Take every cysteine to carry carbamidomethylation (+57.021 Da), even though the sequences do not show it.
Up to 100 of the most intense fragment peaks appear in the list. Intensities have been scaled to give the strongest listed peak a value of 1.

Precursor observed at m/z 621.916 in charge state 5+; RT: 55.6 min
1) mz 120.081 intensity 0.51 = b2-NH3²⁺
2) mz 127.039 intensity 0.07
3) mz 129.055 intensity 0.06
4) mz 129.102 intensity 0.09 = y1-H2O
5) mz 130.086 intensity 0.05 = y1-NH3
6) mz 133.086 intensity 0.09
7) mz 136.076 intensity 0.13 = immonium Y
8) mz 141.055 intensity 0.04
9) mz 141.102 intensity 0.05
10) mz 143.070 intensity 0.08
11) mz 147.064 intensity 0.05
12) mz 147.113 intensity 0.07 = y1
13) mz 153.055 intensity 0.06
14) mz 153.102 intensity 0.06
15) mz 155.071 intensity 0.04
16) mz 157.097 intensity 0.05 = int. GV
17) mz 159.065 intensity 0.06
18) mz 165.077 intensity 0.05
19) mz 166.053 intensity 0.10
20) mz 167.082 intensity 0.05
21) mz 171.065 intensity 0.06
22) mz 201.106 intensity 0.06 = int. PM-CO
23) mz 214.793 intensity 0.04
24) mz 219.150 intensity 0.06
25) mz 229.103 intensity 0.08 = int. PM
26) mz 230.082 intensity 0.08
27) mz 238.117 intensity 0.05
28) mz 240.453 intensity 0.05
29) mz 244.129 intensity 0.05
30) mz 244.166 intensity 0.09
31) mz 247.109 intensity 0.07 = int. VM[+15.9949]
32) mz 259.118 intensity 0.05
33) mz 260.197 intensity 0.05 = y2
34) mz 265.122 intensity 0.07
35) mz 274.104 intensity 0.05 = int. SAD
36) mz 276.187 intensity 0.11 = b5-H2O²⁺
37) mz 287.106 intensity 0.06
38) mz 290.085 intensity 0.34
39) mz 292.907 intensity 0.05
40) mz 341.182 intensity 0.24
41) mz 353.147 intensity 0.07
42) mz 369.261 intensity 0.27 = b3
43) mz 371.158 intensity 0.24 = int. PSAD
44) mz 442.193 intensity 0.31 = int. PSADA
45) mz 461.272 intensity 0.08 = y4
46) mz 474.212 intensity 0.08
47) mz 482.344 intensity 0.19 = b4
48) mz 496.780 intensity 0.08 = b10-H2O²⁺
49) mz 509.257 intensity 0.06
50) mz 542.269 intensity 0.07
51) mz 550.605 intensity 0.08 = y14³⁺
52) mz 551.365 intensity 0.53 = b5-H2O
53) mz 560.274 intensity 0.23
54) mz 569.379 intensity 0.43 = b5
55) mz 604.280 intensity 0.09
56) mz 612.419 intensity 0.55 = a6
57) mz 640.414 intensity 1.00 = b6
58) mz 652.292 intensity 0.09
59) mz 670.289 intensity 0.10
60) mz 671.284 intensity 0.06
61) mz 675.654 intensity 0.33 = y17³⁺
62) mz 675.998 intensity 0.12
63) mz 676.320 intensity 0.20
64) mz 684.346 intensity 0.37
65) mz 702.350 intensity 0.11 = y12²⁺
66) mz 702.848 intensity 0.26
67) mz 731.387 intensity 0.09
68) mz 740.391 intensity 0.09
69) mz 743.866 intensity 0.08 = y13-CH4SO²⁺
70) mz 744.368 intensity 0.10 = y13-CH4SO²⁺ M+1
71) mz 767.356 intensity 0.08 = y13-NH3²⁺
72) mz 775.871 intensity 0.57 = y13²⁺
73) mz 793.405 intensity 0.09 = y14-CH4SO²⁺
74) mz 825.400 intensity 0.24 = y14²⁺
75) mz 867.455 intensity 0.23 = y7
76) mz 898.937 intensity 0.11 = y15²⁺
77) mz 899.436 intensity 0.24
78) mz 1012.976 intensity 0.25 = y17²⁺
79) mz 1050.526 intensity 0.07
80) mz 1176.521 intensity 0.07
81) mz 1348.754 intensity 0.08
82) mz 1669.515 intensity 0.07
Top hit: RVIISAPSADAPMFVM[+15.9949]GVNHEKYDNSLK [0.90]
PTMs: oxidation on M16
Explained intensity: 61%
Taxon: Homo sapiens

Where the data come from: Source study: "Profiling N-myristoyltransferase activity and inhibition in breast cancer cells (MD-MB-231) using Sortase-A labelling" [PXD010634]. Organism: Homo sapiens. Experimental condition: strain: MDA-MB-231; material: cell lysate; treatment: IMP-1088 (NMT inhibitor); dose: 100 nM; time: 24 h; medium: low-glucose DMEM with 10% FBS; extract: no SrtA control, biotin peptide enrichment. Peptides were generated by digestion with trypsin. Instrument: Q Exactive, HCD.